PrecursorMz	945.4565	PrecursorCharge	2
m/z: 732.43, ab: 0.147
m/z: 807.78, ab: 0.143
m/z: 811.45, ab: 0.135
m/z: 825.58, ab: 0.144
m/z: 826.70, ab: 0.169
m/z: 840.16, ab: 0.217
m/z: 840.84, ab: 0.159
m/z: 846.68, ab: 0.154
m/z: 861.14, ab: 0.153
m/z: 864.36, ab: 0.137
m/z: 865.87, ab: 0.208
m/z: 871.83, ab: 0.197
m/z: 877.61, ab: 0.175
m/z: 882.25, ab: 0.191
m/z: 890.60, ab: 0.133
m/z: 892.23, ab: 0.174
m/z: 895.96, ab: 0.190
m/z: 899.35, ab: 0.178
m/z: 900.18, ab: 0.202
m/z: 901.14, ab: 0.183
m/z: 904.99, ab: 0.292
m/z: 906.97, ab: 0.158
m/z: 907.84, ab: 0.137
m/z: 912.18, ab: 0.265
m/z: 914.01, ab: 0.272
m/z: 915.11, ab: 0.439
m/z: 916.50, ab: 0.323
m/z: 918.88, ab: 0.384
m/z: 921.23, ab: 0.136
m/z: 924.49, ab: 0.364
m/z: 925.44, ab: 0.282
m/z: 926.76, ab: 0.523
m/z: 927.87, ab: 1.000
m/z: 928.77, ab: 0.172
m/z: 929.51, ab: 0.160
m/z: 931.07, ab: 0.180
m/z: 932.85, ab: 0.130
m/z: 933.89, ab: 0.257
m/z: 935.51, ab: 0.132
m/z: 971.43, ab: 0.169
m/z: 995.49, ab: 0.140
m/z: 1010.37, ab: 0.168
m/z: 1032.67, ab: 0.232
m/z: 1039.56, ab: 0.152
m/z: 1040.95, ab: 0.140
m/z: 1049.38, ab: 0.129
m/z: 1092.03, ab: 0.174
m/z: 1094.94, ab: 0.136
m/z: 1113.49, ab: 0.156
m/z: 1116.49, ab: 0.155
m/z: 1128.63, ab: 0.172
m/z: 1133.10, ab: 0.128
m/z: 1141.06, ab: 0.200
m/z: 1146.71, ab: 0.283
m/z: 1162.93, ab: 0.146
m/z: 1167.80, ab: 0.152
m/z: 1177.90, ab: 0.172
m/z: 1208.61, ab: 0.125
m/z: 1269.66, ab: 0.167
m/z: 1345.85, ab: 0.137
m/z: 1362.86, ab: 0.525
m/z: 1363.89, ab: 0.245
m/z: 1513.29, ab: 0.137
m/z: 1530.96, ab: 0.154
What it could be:
- LDSLVSENGENWSVGQR | 0.90
Modifications: none; Precursor error: +3.7 ppm; Bond coverage: 6 of 16; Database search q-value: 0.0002; Neutral mass: 1888.898 Da
Assignments: 732.43: y6, 846.68: y7, 1032.67: y9, 1146.71: y10, 1362.86: y12, 1530.96: b14, 1363.89: y12 isotope

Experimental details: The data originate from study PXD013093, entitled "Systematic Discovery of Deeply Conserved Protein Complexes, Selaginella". The sample was prepared from Selaginella moellendorffii. Sample conditions: run type: fraction series; material: green tissue; extract: native protein extract, size exclusion chromatography; fraction: SEC fraction 05. The sample was digested using trypsin. Spectra from Orbitrap Fusion Lumos. Low-resolution MS/MS; allow 0.5 m/z on fragment masses.